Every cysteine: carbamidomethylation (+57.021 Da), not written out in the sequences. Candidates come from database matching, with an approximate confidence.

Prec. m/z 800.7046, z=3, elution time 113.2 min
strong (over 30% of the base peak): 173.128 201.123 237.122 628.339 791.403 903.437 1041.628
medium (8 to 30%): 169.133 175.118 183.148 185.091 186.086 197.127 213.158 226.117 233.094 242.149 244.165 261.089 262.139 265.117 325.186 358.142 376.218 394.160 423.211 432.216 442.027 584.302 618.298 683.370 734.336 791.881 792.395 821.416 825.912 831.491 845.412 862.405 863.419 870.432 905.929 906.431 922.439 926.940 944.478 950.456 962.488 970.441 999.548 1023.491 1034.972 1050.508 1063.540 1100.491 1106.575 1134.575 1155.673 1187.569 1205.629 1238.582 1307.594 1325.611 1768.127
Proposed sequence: SIMEECGGVHIHFPTEGSGIDK [strong]
Mods: only the fixed ones
Formula: C102H158N28O35S2
Error: +1.4 ppm
Explained intensity: 29%
Bonds covered: 9 of 21
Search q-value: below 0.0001
Organism: Sparus aurata
Measured neutral mass: 2399.092 Da
Stretches of unproven order: S1-I2, G7-I11, P14-I20, D21-K22
Interpreted peaks: 173.13 is a2, 201.12 is b2, 262.14 is y2, 825.91 is y16^2, 903.44 is y9, 905.93 is y17^2, 906.43 is y17^2 13C, 970.44 is y18^2, 1034.97 is y19^2, 1050.51 is y10, 1100.49 is y20^2, 1187.57 is y11

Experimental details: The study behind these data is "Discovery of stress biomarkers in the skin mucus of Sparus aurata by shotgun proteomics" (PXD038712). Sample from Sparus aurata. Sample details: material: skin mucus; treatment: repeated net-handling. The proteins underwent trypsin digestion. Data acquired on Q Exactive.